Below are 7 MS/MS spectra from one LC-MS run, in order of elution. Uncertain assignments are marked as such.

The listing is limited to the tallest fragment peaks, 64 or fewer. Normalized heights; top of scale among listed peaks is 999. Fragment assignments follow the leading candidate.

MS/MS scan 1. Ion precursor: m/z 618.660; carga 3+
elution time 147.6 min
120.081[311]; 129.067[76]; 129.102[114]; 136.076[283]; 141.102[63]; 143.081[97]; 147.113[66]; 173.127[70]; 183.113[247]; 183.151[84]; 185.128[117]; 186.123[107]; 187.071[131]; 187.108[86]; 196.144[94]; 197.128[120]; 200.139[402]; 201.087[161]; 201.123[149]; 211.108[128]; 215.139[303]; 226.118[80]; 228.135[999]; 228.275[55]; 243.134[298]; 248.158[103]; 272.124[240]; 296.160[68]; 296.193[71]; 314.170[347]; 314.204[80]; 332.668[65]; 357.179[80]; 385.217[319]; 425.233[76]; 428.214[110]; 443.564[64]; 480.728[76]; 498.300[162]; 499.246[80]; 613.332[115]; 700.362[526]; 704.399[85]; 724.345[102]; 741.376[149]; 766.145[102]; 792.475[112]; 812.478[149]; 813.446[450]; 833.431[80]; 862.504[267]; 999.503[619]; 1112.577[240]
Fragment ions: y1-H2O (129.102), int. AA (143.081), y1 (147.113), int. IS-CO (173.127), int. IS-H2O (183.113), int. GE (187.071), a2 (200.139), int. EA (201.087), int. IS (201.123), b2-NH3 (211.108), int. LE-CO (215.139), b2 (228.135), int. LE (243.134), y2 (248.158), int. EAA (272.124), int. LEA-H2O (296.160), int. LEA (314.170), int. NLE (357.179), y3 (385.217), int. NLEA (428.214), y4 (498.300), y5 (613.332), y6 (700.362), b7-NH3 (724.345), b7 (741.376), y7 (813.446), y9 (999.503), y10 (1112.577)
Peptide: INLEAAELGEISDIHTK as its M+1 isotope
Match probability: 90%
Modifications: none
Bond coverage: 10 of 16
Protein match: Serine/threonine-protein kinase TBK1 (TBK1, Q9UHD2)
Protein's organism: Homo sapiens

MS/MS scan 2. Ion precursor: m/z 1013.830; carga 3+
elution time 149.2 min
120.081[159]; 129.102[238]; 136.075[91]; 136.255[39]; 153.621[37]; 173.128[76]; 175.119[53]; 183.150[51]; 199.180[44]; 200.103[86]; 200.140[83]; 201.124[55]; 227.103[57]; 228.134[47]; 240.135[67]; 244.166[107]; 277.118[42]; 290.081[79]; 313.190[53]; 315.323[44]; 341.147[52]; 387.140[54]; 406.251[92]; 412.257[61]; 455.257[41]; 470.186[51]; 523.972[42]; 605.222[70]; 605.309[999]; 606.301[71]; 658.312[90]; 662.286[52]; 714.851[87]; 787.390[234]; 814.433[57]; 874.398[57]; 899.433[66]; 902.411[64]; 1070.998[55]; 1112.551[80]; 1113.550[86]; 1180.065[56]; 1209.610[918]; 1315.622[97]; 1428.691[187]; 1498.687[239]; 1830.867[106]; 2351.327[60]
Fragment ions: immonium F (120.081), y1-H2O (129.102), int. AQ (200.103), int. PE (227.103), y4^2 (228.134), y2 (244.166), b2 (277.118), int. C(cam)E (290.081), int. PEN (341.147), y4 (455.257), int. PENE (470.186), y12^2 (605.309), b11^2 (658.312), b12^2 (714.851), y8 (787.390), b7 (874.398), y9 (902.411), y11 (1112.551), y11 13C (1113.550), y12 (1209.610), b11 (1315.622), b12 (1428.691), y14 (1498.687), b15 (1830.867)
Peptide: FEKPENEIEAQLIC(cam)EPPIN(deam)GSSTPNPK
Match probability: 90%
Modifications: carbamidomethylation on C14 and deamidation on N19
Bond coverage: 11 of 26
Protein match: Protein NEDD1 (NEDD1, Q8NHV4)
Protein's organism: Homo sapiens

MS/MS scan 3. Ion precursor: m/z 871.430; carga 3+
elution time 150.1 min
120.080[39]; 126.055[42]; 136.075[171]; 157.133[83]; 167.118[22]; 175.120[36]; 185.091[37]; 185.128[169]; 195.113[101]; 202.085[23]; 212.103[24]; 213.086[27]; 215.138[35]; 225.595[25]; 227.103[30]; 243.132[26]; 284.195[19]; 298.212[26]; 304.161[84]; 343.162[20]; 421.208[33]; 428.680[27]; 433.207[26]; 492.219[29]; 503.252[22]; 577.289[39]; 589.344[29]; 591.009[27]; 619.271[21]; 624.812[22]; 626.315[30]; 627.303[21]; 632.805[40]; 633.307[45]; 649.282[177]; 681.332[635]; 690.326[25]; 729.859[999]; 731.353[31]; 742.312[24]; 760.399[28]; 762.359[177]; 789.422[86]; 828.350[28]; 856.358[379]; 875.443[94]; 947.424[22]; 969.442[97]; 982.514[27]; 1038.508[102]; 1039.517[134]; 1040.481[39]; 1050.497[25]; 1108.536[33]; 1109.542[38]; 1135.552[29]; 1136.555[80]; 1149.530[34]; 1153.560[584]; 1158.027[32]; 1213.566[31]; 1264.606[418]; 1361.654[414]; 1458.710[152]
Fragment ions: immonium Y (136.075), a2 (157.133), b2-H2O (167.118), y1 (175.120), b2 (185.128), int. PP (195.113), int. NP (212.103), int. PE (227.103), b3 (298.212), y2 (304.161), int. PPPE (421.208), y3 (433.207), int. PGHAE (492.219), int. PEYL (503.252), b11^2 (577.289), b6 (589.344), y10^2 (632.805), y10^2 13C (633.307), y5 (649.282), y11^2 (681.332), y12^2 (729.859), y6 (762.359), b8 (789.422), y7 (875.443), y8 (1038.508), b10 (1039.517), b11-H2O (1135.552), b11-H2O 13C (1136.555), y9-H2O (1149.530), b11 (1153.560), y10 (1264.606), y11 (1361.654), y12 (1458.710)
Peptide: LALPGHAESYNPPPEYLLSEEER as its M+1 isotope
Match probability: 90%
Modifications: none
Bond coverage: 15 of 22
Protein match: Ribosome biogenesis protein BOP1 (BOP1, Q14137)
Protein's organism: Homo sapiens

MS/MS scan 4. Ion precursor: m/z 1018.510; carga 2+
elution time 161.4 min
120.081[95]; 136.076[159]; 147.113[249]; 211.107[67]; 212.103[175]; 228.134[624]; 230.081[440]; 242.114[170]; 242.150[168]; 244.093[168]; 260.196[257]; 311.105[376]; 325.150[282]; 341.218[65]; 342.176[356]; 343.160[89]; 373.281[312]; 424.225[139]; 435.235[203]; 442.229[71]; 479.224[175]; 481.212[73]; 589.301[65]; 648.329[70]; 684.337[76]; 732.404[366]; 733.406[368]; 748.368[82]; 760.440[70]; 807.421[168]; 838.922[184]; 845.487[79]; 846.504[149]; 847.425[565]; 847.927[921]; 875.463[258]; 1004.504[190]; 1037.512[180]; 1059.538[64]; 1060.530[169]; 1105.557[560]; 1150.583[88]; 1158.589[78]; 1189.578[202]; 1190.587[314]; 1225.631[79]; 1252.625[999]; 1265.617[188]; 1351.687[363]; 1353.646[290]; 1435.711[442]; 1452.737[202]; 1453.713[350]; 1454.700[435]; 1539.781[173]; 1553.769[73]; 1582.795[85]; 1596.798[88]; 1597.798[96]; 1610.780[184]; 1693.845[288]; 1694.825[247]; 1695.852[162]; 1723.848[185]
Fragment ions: immonium F (120.081), y1 (147.113), b2-NH3 (211.107), int. NP (212.103), b2 (228.134), int. PGS (242.114), y2 (260.196), b3-NH3 (325.150), int. NIL (341.218), b3 (342.176), int. PGST (343.160), y3 (373.281), int. PGSTV (442.229), b5-NH3 (479.224), int. PGSTVF (589.301), b7 (684.337), y6 (760.440), y15-NH3^2 (838.922), y15^2 (847.425), y15^2 13C (847.927), y7 (875.463), y8 (1004.504), y9 (1105.557), y10 (1252.625), y11 (1351.687), y12-NH3 (1435.711), y12 (1452.737), y13 (1539.781), y14 (1596.798), y14 13C (1597.798), y15 (1693.845)
Peptide: LNNPGSTVFTEDC(cam)NILLK as its M+1 isotope
Match probability: 90%
Modifications: carbamidomethylation on C13
Bond coverage: 14 of 17
Protein match: DNA (cytosine-5)-methyltransferase 1 (DNMT1, P26358)
Protein's organism: Homo sapiens

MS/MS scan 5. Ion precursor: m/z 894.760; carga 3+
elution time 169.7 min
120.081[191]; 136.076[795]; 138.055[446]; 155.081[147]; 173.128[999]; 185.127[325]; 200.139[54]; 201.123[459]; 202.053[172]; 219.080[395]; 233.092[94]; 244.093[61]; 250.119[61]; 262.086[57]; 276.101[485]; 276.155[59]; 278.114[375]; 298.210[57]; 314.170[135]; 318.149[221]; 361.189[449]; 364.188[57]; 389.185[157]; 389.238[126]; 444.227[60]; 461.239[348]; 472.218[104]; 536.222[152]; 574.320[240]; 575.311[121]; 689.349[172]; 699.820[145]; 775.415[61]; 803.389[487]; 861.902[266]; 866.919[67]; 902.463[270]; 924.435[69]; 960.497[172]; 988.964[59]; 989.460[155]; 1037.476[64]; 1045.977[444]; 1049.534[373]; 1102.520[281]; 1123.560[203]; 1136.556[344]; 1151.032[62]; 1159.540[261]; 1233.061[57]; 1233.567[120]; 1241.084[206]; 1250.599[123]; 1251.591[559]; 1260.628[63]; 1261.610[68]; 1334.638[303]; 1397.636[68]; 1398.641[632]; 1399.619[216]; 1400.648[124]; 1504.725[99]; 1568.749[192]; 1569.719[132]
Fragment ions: immonium Y (136.076), a2 (173.128), b2 (201.123), y2 (276.155), b3 (364.188), y3 (389.238), y7 (775.415), y15^2 (866.919), y16^2 (924.435), y9 (960.497), y17^2 (988.964), y17^2 13C (989.460), y18-NH3^2 (1037.476), y18^2 (1045.977), y19^2 (1102.520), y10 (1123.560), y20-NH3^2 (1151.032), y20^2 (1159.540), y21^2 (1241.084), y11 (1260.628)
Peptide: SIYNLNEDEELTHYGQSLADIEK as its M+1 isotope
Match probability: 90%
Modifications: none
Bond coverage: 13 of 22
Protein match: Nucleolar protein 14 (NOP14, P78316)
Protein's organism: Homo sapiens

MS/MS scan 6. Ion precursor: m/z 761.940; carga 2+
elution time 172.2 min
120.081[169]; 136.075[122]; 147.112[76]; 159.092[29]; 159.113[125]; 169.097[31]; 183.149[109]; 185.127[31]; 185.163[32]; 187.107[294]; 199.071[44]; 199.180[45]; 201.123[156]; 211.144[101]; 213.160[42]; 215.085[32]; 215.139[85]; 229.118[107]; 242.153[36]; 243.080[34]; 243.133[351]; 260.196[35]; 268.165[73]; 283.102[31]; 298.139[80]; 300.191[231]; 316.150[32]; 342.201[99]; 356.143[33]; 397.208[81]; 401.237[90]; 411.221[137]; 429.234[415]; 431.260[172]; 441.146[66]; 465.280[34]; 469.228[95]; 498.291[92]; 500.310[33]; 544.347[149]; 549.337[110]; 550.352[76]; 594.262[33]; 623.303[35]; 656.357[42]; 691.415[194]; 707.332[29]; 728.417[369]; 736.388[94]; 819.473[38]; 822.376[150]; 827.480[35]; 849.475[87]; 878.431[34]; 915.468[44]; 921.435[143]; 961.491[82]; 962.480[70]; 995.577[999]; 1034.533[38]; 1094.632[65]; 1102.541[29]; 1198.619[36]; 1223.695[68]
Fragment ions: y1 (147.112), a2 (159.113), b2-H2O (169.097), int. VI-CO (185.163), b2 (187.107), int. EV-CO (201.123), int. VI (213.160), int. IE-CO (215.139), int. EV (229.118), int. IE (243.133), y2 (260.196), int. VPA (268.165), b3 (300.191), int. VIE (342.201), int. PEE (356.143), int. EVPA (397.208), a4 (401.237), b4-H2O (411.221), b4 (429.234), int. PEEI (469.228), y9^2 (498.291), int. PAVPEE (623.303), y6 (728.417), y7 (827.480), y9 (995.577), y11 (1223.695)
Peptide: SVIEVPAVPEEILK
Match probability: 99%
Modifications: none
Bond coverage: 8 of 13
Protein match: Rho GTPase-activating protein 7 (DLC1, Q96QB1)
Protein's organism: Homo sapiens

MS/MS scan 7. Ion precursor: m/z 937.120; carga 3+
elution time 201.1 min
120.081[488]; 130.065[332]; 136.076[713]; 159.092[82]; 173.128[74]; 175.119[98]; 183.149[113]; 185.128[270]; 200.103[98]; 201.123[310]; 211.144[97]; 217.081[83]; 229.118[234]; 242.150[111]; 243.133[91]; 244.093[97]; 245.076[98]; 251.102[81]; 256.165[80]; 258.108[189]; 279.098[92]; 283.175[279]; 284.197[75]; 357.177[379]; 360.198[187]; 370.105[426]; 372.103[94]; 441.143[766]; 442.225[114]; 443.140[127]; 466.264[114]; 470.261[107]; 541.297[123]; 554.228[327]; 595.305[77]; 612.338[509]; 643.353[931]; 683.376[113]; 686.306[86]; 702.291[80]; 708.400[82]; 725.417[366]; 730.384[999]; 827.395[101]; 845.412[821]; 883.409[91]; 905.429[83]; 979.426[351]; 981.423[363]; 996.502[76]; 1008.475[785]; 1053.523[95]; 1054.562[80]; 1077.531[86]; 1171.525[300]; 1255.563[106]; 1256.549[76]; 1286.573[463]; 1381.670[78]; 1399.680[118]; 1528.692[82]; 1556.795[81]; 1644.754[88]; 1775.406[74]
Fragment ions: immonium Y (136.076), y1 (175.119), int. IA (185.128), int. AQ (200.103), a2 (201.123), int. N(deam)E-CO (217.081), b2 (229.118), int. QI (242.150), int. EL (243.133), int. N(deam)E (245.076), int. DY-CO (251.102), int. IAA (256.165), int. EQ (258.108), int. DY (279.098), b3 (357.177), y3 (360.198), b4 (470.261), b5 (541.297), b6-NH3 (595.305), b6 (612.338), y6 (643.353), b7-NH3 (708.400), b7 (725.417), y7 (730.384), y8-H2O (827.395), y8 (845.412), y9 (1008.475), y10 (1171.525), y11 (1286.573), y13 (1528.692)
Peptide: VEQIAAIAQELN(deam)ELDYYDSPSVNAR
Match probability: 60%
Other contenders: VEQIAAIAQ(deam)ELNELDYYDSPSVNAR, 25%; VEQIAAIAQELNELDYYDSPSVNAR as its M+1 isotope, 10%
Protein match: Alpha-actinin-1 (ACTN1, P12814)
Protein's organism: Homo sapiens

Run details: The sample was prepared from Homo sapiens. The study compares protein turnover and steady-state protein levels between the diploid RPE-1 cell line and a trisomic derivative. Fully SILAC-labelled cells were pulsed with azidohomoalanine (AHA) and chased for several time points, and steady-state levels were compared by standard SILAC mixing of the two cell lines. The enzyme used for digestion was trypsin. Note that fragmentation was by HCD.